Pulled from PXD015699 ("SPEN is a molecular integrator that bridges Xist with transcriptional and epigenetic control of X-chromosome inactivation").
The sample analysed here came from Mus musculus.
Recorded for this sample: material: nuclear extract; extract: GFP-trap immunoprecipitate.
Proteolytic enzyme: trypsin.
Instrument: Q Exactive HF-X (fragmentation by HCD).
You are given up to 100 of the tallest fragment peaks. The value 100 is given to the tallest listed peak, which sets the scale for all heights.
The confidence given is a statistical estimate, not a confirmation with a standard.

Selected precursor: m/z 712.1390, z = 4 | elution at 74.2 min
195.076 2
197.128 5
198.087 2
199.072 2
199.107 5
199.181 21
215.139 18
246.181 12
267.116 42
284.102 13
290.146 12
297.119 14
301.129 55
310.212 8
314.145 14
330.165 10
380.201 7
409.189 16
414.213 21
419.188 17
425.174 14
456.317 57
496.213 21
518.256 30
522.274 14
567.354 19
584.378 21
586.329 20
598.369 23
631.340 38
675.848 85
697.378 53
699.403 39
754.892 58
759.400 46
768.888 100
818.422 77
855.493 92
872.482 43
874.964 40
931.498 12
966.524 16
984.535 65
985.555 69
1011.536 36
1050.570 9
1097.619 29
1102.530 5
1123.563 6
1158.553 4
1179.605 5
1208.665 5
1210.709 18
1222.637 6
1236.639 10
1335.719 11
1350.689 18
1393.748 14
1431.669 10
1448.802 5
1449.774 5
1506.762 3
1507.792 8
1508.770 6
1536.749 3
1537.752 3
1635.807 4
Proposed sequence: YHIEVNRVPAGNWVLIEGVDQPIVK
Confidence: 0.99
Not ruled out: nothing close
Molecular formula: C131H205N35O36; Precursor error: -0.6 ppm; Share of listed intensity explained: 53%; Bonds covered: 14 of 24; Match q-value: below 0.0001; Taxon: Mus musculus; Neutral mass: 2844.527 Da
Fragment ions: 197.128 VP internal; 246.181 y2; 301.129 b2; 310.212 PIV internal; 414.213 b3; 456.317 y4; 567.354 y5-NH3; 584.378 y5; 675.848 b12 2+; 699.403 y6; 768.888 b13 2+; 818.422 b14 2+; 855.493 y8; 874.964 b15 2+; 931.498 b16 2+; 966.524 y9-H2O; 984.535 y9; 1011.536 b8; 1097.619 y10; 1210.709 y11; 1236.639 b11; 1350.689 b12